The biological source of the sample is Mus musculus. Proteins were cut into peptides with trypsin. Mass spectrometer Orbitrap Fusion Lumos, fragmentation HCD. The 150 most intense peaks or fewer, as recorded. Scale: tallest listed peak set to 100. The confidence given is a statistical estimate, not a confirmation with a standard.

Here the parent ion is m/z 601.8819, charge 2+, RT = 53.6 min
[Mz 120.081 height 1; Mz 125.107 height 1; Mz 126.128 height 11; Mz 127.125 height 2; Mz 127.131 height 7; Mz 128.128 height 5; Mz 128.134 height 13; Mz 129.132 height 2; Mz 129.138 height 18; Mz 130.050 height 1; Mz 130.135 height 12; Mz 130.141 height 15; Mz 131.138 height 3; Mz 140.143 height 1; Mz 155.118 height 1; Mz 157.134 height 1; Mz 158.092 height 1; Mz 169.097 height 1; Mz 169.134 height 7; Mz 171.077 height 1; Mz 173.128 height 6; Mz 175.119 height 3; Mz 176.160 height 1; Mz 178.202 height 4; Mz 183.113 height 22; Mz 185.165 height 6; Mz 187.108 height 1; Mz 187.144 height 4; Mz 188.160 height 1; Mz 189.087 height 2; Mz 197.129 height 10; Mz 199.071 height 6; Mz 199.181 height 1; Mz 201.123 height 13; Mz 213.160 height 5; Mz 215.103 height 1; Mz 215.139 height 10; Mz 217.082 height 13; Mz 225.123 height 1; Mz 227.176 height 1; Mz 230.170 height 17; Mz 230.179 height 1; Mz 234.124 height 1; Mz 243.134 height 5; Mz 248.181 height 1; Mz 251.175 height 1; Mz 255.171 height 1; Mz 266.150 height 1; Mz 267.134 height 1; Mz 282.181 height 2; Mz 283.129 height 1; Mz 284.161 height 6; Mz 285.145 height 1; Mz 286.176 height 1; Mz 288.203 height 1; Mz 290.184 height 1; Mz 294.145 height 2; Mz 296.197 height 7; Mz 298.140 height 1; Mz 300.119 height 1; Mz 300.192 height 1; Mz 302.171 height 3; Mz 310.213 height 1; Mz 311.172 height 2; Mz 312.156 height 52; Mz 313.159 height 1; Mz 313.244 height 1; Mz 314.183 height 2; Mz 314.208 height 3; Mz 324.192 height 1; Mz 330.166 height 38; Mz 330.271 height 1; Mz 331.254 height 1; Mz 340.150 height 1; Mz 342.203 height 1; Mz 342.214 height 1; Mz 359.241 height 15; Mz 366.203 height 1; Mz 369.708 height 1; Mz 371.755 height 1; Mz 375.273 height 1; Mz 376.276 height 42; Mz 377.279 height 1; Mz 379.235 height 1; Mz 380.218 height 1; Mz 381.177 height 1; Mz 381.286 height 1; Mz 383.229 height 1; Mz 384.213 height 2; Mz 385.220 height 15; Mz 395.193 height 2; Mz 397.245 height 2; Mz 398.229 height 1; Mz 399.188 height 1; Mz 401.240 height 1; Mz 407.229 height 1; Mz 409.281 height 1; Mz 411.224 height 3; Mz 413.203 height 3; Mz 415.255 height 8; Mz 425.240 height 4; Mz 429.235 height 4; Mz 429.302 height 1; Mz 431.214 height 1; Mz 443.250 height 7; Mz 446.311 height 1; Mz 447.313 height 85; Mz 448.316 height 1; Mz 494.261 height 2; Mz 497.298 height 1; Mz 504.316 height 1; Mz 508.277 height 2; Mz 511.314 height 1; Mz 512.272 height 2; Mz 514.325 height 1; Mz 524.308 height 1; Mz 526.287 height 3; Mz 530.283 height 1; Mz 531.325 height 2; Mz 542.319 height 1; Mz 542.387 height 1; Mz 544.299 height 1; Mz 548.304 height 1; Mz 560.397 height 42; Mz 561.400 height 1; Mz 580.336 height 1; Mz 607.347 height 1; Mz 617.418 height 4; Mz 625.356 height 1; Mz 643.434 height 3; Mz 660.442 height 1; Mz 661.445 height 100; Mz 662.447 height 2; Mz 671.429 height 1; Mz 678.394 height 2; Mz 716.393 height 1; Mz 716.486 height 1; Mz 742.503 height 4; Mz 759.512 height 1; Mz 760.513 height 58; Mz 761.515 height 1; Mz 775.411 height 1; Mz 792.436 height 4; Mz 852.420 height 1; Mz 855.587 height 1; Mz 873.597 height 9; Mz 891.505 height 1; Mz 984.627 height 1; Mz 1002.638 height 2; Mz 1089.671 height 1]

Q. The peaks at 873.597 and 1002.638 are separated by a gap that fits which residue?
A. Spacing 129.041 -> glutamate (E), residue mass 129.043.

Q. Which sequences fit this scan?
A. LSEIVTLAK[TMT6plex] (very strong)

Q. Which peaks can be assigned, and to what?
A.
- 126.128: tag reporter
- 127.125: tag reporter
- 127.131: tag reporter
- 128.128: tag reporter
- 128.134: tag reporter
- 129.132: tag reporter
- 129.138: tag reporter
- 130.135: tag reporter
- 130.141: tag reporter
- 131.138: tag reporter
- 173.128: a2
- 183.113: b2-H2O
- 185.165: int. IV-CO
- 187.144: int. TL-CO
- 189.087: int. SE-CO
- 197.129: int. TL-H2O
- 199.071: int. SE-H2O
- 201.123: b2
- 213.160: int. IV
- 215.139: int. TL
- 217.082: int. SE
- 225.123: int. EI-H2O
- 230.170: whole tag
- 243.134: int. EI
- 286.176: int. TLA
- 296.197: int. IVT-H2O
- 302.171: a3
- 312.156: b3-H2O
- 313.159: b3-H2O M+1
- 314.208: int. IVT
- 324.192: int. EIV-H2O
- 330.166: b3
- 342.203: int. EIV
- 371.755: y5-H2O++
- 376.276: y1
- 377.279: y1 M+1
- 415.255: a4
- 425.240: b4-H2O
- 429.235: int. SEIV
- 429.302: y2-H2O
- 443.250: b4
- 447.313: y2
- 448.316: y2 M+1
- 514.325: a5
- 524.308: b5-H2O
- 542.319: b5
- 542.387: y3-H2O
- 560.397: y3
- 561.400: y3 M+1
- 625.356: b6-H2O
- 643.434: y4-H2O
- 661.445: y4
- 662.447: y4 M+1
- 742.503: y5-H2O
- 760.513: y5
- 761.515: y5 M+1
- 855.587: y6-H2O
- 873.597: y6
- 984.627: y7-H2O
- 1002.638: y7
- 1089.671: y8

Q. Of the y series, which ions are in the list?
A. y1, y2, y3, y4, y5, y6, y7 and y8.